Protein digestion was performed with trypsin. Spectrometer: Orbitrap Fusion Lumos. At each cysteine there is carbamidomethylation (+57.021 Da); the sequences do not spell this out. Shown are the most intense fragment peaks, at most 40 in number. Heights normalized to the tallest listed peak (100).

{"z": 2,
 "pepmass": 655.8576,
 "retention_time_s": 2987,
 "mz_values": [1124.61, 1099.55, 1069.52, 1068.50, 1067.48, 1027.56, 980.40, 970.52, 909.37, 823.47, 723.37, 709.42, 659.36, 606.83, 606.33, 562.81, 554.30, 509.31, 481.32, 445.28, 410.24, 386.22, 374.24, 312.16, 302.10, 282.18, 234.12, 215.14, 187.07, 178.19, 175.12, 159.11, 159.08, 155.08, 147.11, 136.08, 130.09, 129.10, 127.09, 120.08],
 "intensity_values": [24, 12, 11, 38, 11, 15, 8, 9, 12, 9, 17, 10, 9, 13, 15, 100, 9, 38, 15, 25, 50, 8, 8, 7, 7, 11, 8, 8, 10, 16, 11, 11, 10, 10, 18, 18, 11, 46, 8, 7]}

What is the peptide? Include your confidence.
VSPGFNSLSFKK
Assignment confidence: 99%

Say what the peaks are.
y10^2+ 562.81; y1-18 129.10; y4 509.31; y10 1124.61; y1 147.11; y9 1027.56; y11^2+ 606.33; a2 159.11; y1-17 130.09; int PG 155.08; y6 709.42; y7 823.47; y8 970.52; y10-17^2+ 554.30; int PG-28 127.09; imm. F 120.08

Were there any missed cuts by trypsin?
Yes: after K11 (1 in all).

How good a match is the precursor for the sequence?
A theoretical m/z of 655.8588 puts the error at -1.8 ppm.

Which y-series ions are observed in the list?
y1, y4, y6, y7, y8, y9, y10 and y11.

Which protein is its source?
TLC domain-containing protein 4 (TLCD4, Q96MV1), residues 34 to 45.